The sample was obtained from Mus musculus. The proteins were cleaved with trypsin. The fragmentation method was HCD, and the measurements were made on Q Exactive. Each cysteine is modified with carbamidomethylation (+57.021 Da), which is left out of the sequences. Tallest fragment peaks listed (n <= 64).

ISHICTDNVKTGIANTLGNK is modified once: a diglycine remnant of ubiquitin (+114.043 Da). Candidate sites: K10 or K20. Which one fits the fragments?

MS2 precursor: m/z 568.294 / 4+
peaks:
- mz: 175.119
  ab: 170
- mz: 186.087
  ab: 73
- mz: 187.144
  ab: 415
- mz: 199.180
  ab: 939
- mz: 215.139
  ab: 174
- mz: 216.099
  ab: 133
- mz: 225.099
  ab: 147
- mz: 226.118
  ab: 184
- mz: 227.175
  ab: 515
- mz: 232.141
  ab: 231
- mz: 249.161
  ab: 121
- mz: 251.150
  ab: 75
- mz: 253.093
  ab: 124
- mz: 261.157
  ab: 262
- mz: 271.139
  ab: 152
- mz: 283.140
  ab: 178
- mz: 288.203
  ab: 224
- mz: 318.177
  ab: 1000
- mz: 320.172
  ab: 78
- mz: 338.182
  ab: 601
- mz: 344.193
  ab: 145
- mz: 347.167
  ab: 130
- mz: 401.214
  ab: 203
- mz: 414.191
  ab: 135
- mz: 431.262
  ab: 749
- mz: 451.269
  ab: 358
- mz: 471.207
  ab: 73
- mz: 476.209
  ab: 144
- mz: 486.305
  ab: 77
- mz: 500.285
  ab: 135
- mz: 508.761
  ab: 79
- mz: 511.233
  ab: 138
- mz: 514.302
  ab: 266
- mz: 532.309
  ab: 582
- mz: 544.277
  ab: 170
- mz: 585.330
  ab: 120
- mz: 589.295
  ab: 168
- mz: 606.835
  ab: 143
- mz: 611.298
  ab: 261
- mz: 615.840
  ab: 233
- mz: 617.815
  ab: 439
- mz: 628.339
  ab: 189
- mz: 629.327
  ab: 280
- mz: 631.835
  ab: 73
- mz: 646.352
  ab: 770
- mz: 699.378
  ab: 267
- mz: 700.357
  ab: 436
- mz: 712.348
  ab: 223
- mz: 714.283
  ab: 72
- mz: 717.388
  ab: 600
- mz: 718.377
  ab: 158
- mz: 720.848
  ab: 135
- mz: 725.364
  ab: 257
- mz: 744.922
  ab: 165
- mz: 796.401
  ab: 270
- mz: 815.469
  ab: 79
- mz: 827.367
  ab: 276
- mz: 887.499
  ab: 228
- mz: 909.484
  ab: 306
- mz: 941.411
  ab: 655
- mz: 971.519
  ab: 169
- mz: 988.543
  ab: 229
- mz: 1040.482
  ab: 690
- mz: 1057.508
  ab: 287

ion(s): y3 at 318.177, y4 at 431.262 and y7 at 717.388 | fits: K10 | does not fit: K20. The position is K10, as in ISHICTDNVK(gg)TGIANTLGNK.

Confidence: confident
Fragment annotation: 318.177 y3, 646.352 y6, 431.262 y4, 1040.482 b9, 941.411 b8, 338.182 b3, 717.388 y7, 532.309 y5, 700.357 y7-NH3, 187.144 internal-TL-CO, 451.269 b4, 629.327 y6-NH3, 827.367 b7, 699.378 y7-H2O, 514.302 y5-H2O, 261.157 y2, 611.298 b5, 615.840 y11++, 988.543 y10, 887.499 y9, 712.348 b6, 401.214 internal-K(gg)TG, 628.339 y6-H2O, 215.139 internal-TL, 971.519 y10-NH3, 225.099 internal-SH, 344.193 internal-K(gg)T, 606.835 y11-H2O++, 500.285 internal-VK(gg)TG, 720.848 b12++, 414.191 b7++, 216.099 internal-NT, 320.172 b3-H2O, 251.150 internal-HI, 186.087 internal-AN, 471.207 b8++